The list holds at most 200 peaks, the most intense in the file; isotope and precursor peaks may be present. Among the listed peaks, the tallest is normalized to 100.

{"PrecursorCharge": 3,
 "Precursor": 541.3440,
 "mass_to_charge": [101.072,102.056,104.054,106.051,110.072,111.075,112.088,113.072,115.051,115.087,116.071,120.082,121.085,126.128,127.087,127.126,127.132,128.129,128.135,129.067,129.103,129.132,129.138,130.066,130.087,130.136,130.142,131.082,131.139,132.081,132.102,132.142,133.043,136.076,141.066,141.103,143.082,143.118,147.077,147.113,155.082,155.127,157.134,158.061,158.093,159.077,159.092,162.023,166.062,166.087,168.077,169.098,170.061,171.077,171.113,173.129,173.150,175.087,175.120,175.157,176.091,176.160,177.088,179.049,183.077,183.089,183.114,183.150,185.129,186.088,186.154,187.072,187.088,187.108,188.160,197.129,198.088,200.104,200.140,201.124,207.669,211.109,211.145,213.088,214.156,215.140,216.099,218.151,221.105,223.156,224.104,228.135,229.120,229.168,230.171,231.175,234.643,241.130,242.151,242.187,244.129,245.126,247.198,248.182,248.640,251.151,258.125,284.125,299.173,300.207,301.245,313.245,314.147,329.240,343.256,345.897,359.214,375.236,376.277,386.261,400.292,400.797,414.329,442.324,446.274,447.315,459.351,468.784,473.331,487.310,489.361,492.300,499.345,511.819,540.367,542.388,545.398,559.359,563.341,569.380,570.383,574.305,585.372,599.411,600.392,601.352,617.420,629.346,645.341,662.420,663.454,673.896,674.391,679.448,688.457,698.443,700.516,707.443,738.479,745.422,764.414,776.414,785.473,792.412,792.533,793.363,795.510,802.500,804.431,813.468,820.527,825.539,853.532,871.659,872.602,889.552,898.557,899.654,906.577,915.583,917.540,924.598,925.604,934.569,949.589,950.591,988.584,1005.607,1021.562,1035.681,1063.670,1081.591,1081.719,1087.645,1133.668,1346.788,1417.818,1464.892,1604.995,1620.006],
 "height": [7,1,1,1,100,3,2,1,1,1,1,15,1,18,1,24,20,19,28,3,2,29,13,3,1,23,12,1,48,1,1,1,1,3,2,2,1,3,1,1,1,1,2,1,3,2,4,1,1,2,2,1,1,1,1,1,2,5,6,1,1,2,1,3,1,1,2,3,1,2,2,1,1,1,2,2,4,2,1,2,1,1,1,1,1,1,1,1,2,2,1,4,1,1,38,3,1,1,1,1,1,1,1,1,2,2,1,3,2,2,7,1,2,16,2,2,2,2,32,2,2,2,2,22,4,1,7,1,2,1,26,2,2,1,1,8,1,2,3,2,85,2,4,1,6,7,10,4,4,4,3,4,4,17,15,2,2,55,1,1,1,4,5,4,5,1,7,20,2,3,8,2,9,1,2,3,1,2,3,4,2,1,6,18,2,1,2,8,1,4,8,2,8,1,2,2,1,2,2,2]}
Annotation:
376.28 y1 +K[TMT6plex]
489.36 y2 +L
617.42 y3 +Q
688.46 y4 +A
802.50 y5 +N
915.58 y6 +L
329.24 b1 +[TMT6plex]-V
442.32 b2 +I
570.38 b3 +Q
707.44 b4 +H
820.53 b5 +L
934.57 b6 +N
1005.61 b7 +A
1133.67 b8 +Q
599.41 y3-H2O
600.39 y3-NH3
785.47 y5-NH3
898.56 y6-NH3
917.54 b6-NH3
988.58 b7-NH3
301.25 a1
414.33 a2
679.45 a4
792.53 a5
906.58 a6
158.09 int NA-CO
186.09 int NA
200.10 int AQ
200.14 int LN-CO
214.16 int IQ-CO
223.16 int HL-CO
228.14 int LN
242.15 int IQ
251.15 int HL
299.17 int LNA
314.15 int NAQ
101.07 Q immonium
110.07 H immonium
230.17 tag ion
126.13 reporter ion
127.13 reporter ion
127.13 reporter ion
128.13 reporter ion
128.14 reporter ion
129.13 reporter ion
129.14 reporter ion
130.14 reporter ion
130.14 reporter ion
131.14 reporter ion
111.08 H immonium iso1
132.14 reporter ion iso1
231.18 tag ion iso1
Assignment: [TMT6plex]-VIQHLNAQLK[TMT6plex] (confidence 0.99)
Bond coverage: 9 of 9
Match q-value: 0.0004
From protein: Bacterioferritin (bfr2, Q0KEU2)
Protein's organism: Cupriavidus necator

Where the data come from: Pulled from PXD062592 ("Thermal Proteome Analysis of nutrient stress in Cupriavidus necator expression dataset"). Species sampled: Cupriavidus necator H16. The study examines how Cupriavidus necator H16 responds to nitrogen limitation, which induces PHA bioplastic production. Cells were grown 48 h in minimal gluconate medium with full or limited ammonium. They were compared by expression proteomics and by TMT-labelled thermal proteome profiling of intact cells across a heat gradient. Sample conditions: strain: H16; material: cells. The proteins were cleaved with trypsin. Acquisition was done on Q Exactive. Peaks come from MaxQuant's processed lists, in which most multiply charged fragments are given as 1+.